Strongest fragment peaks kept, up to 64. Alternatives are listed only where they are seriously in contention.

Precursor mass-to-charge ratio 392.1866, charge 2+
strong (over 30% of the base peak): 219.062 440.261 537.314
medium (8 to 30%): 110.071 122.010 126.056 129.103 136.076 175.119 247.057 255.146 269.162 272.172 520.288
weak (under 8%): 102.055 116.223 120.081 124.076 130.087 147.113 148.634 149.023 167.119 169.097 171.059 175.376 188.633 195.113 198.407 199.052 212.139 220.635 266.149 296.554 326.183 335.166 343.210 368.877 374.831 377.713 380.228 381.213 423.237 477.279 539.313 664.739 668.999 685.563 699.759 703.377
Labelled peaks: 175.12 y_1 +R | 272.17 y_2 +P | 343.21 y_3 +A | 440.26 y_4 +P | 220.64 y_4^2 | 537.31 y_5 +P | 269.16 y_5^2 | 247.06 b_2 +C(+45.99)P | 255.15 y_2-NH3 | 326.18 y_3-NH3 | 423.24 y_4-NH3 | 520.29 y_5-NH3 | 122.01 a_1 | 219.06 a_2 | 167.12 internal PP-CO | 169.10 internal PA | 195.11 internal PP | 266.15 internal PPA
Candidate: C(+45.99)PPPAPR
Estimated confidence: confident
PTMs: methylthio (MMTS) blocking on C1 | Calculated monoisotopic mass: 782.3568 Da | Share of listed intensity explained: 68% | Bonds covered: 5 of 6 | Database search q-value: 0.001 | Stretches of unproven order: C1-P2

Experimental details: Proteins were proteolysed with trypsin. Precursors were fragmented using HCD; instrument: LTQ Orbitrap Velos.